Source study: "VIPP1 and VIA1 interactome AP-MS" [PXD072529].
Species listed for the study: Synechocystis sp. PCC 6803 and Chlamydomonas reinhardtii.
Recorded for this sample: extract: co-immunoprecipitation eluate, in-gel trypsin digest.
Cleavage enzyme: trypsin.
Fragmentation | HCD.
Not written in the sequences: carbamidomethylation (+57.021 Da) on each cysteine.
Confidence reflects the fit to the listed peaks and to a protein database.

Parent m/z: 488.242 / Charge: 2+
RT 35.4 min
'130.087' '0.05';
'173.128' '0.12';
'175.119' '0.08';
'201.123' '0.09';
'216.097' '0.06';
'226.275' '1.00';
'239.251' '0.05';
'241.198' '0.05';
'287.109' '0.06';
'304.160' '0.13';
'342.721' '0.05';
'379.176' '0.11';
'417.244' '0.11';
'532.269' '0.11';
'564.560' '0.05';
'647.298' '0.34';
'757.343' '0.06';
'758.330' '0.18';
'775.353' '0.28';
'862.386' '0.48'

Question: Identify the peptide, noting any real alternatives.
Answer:
1) LSQDDIER (confidence 0.99)

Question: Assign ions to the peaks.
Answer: 173.128 = a2 | 175.119 = y1 | 201.123 = b2 | 216.097 = SQ internal | 304.160 = y2 | 379.176 = y6-H2O++ | 417.244 = y3 | 532.269 = y4 | 647.298 = y5 | 757.343 = y6-H2O | 758.330 = y6-NH3 | 775.353 = y6 | 862.386 = y7